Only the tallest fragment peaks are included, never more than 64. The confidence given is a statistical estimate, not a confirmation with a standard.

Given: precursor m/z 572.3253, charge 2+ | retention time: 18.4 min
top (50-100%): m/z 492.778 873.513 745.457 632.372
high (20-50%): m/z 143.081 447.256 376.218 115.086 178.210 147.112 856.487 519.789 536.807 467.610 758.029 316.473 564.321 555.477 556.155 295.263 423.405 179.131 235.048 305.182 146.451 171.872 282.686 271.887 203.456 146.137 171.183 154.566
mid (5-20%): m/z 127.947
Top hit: AAQQLK[+57.0215]AAGTK - 90%
Modified residues: carbamidomethylation on K6; Error: -4.1 ppm; Explained intensity: 53%; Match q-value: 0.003; Organism: Flavobacterium johnsoniae; Order taken from the database: G9-T10
Peaks accounted for: y1 +K at 147.112, y3 +GT at 305.182, y4 +A at 376.218, y5 +A at 447.256, y6 +K[+57.0215] at 632.372, y7 +L at 745.457, y8 +Q at 873.513, y10^2 +AQ at 536.807, b2 +AA at 143.081, y8-17 at 856.487, y9-17^2 at 492.778, a2 at 115.086

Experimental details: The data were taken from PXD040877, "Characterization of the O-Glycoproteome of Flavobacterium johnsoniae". Origin (species): Flavobacterium johnsoniae UW101. Recorded for this sample: strain: UW101; extract: SDS-PAGE gel bands, trypsin digest. The protein sample was treated with trypsin for digestion. Analysis was carried out on Orbitrap Fusion Lumos.